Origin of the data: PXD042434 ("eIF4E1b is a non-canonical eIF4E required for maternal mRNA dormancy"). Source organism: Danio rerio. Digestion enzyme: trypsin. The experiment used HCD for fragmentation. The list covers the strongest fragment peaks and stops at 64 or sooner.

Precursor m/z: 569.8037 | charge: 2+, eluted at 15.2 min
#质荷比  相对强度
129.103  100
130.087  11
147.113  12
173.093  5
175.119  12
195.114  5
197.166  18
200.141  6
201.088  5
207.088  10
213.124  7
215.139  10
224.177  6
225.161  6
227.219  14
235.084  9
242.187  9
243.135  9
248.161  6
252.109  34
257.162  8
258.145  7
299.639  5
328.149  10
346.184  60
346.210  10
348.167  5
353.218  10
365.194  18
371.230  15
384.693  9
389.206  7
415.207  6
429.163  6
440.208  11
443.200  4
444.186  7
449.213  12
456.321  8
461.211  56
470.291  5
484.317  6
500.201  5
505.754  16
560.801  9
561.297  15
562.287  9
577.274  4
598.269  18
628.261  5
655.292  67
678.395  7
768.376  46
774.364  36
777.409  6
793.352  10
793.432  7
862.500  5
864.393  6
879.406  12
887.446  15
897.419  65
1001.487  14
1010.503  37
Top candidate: KLEIGHN[Deamidated]GNR (almost certain)
Formula: C47H79N17O16
Calculated mass: 1137.5891 Da
Matched intensity: 55%
Bonds covered: 8 of 9
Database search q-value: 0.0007
Source protein: Transmembrane 9 superfamily member (tm9sf3, Q7ZV33)
Order not fixed by the main ion series: G8-N9
Fragment assignments:
175.119 y1+
215.139 int(LE-CO)
224.177 b2-H2O+
225.161 b2-NH3+
242.187 b2+
243.135 int(LE)
299.639 y5++
328.149 y6++
346.184 y3+
353.218 b3-H2O+
371.230 b3+
384.693 y7++
440.208 y8-H2O++
443.200 y4-H2O+
444.186 y4-NH3+
449.213 y8++
456.321 a4+
461.211 y4+
484.317 b4+
505.754 y9++
560.801 p-H2O++
598.269 y5+
655.292 y6+
678.395 b6+
768.376 y7+
879.406 y8-H2O+
897.419 y8+
1010.503 y9+